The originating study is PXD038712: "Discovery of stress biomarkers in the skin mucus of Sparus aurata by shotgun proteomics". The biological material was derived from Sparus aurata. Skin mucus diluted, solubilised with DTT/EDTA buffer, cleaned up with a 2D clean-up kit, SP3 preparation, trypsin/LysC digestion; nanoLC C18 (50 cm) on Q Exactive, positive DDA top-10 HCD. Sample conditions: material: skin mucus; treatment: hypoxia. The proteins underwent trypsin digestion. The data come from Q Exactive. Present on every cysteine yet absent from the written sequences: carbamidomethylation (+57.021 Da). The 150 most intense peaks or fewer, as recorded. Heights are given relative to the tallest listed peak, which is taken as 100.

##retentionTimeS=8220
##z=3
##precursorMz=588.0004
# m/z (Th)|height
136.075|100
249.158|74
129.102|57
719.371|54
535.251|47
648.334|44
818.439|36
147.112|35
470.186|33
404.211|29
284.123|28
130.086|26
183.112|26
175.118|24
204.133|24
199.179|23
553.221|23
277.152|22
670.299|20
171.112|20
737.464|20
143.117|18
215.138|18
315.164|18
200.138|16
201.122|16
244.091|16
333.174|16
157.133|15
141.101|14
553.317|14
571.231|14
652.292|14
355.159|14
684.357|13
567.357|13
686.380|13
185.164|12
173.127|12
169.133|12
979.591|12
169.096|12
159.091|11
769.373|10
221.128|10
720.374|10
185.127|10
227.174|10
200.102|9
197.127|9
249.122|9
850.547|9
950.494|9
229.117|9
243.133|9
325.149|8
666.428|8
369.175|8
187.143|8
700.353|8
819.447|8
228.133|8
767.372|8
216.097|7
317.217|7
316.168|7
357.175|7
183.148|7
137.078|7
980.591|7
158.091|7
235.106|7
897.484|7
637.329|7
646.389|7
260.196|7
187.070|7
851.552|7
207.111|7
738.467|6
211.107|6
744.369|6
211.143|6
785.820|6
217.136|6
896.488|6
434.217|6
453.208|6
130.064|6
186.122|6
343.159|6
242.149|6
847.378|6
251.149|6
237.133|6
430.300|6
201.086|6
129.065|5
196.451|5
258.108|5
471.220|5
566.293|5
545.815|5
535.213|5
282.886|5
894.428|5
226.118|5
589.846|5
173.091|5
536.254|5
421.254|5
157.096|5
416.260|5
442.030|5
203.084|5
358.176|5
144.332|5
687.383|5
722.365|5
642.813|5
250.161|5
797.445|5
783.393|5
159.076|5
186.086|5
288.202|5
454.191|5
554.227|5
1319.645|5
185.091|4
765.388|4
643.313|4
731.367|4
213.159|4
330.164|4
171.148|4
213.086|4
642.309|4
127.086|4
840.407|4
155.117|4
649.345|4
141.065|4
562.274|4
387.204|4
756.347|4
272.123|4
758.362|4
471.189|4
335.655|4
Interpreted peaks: y1 +K at 147.11; y2 +L at 260.20; y3 +G at 317.22; y4 +L at 430.30; y5 +H at 567.36; y6 +V at 666.43; y7 +A at 737.46; y8 +L at 850.55; y9 +E at 979.59; y11++ +AQ at 589.85; y12++ +L at 646.39; b2 +QV at 228.13; b4 +NE at 471.22; b7 +LAQ at 783.39; y1-H2O at 129.10; y1-NH3 at 130.09; y10-NH3++ at 545.82; b2-NH3 at 211.11; b3-NH3 at 325.15; b4-H2O at 453.21; b4-NH3 at 454.19; b5-H2O at 566.29; b6-H2O at 637.33; b7-H2O at 765.39; b8-H2O at 894.43; a2 at 200.14; y7 isotope at 738.47; y8 isotope at 851.55; y9 isotope at 980.59
Potential peptides: {"QVNELAQELAVHLGLK": "90%"}
Elemental formula: C78H132N22O24
Theoretical neutral mass: 1760.9785 Da
Explained intensity: 18%
Bond coverage: 12 of 15
Source protein: Zinc finger CCCH-type containing 7B (ZC3H7B, A0A671VZ02)
Location: 154-169
Order not shown by the fragments: Q1-V2, N3-E4, A6-Q7
Likely interfering peptide: LYPADADTVVAIMAEGK, 3+, precursor 588.63. Ions: y2 at 204.13; b2 at 277.15; y3 at 333.17; y4 at 404.21; y5 at 535.25; y6 at 648.33; y7 at 719.37; y8 at 818.44; b8 at 847.38; y13 at 1319.65